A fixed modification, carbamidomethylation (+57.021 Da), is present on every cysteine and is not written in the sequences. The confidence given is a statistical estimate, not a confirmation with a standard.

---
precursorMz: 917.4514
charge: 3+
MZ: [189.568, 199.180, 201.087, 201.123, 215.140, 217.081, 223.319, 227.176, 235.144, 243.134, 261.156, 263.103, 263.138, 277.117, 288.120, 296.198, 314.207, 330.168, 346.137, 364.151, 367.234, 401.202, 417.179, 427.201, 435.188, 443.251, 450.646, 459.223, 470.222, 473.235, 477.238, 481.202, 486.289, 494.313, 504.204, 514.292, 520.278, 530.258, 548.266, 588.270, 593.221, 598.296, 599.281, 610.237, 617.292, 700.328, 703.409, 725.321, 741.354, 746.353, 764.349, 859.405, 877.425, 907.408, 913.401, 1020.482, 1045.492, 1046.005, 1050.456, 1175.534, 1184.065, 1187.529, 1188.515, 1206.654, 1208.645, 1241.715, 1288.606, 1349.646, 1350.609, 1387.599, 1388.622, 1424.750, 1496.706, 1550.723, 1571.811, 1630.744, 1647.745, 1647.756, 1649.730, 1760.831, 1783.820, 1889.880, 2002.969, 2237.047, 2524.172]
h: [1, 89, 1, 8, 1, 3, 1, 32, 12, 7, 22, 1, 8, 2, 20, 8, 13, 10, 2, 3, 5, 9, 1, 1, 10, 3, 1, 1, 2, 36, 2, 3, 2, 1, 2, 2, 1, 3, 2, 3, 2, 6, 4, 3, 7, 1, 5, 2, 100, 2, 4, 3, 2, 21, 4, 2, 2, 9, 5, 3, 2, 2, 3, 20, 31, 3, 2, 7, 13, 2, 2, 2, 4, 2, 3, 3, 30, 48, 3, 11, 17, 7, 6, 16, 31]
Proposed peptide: IISAEFSLELPSIYHHGDPGNPDNK (99%)
PTMs: none; Formula: C123H184N32O40; Explained intensity: 67%; Bonds covered: 15 of 24; From protein: NodB homology domain-containing protein (NVIE_016680, A0A060HR03); Location: 182-206; Organism: Nitrososphaera viennensis; Precursor neutral mass: 2749.332 Da
Interpreted peaks: y7 at 741.354 | a2 at 199.180 | y15 at 1647.756 | y4 at 473.235 | b2 at 227.176 | y23 at 2524.172 | y2 at 261.156 | int SAE at 288.120 | y20 at 2237.047 | b3 at 314.207 | y16 at 1760.831 | int SAEF at 435.188 | int SLE at 330.168 | int ISAE at 401.202 | int IS at 201.123 | b3-H2O at 296.198 | int LE at 243.134 | y17 at 1889.880 | int PSIYH at 598.296 | y18 at 2002.969 | y10 at 1050.456 | b4-H2O at 367.234 | y9 at 913.401 | int PGNPD at 481.202 | y15-NH3 at 1630.744 | int EFS at 364.151 | int SLEL at 443.251 | int EF at 277.117 | y19^2 at 1045.492 | int EFSL at 477.238 | b5 at 514.292 | y14 at 1550.723 | y11 at 1187.529 | a5 at 486.289 | int AE at 201.087 | int LE-CO at 215.140

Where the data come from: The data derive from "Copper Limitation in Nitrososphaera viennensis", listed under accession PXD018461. Sample from Nitrososphaera viennensis EN76. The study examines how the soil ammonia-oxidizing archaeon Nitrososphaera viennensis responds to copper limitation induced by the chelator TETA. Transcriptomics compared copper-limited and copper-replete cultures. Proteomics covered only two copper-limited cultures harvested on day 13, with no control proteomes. Conditions of this sample: strain: EN76; material: cells; treatment: copper limitation (TETA chelator); time: 13 days; extract: TRIzol protein extract. Digest: trypsin. Tandem mass spectra were obtained on Q Exactive Plus. Where isotope peaks gave a fragment's charge, it was converted to its singly charged m/z.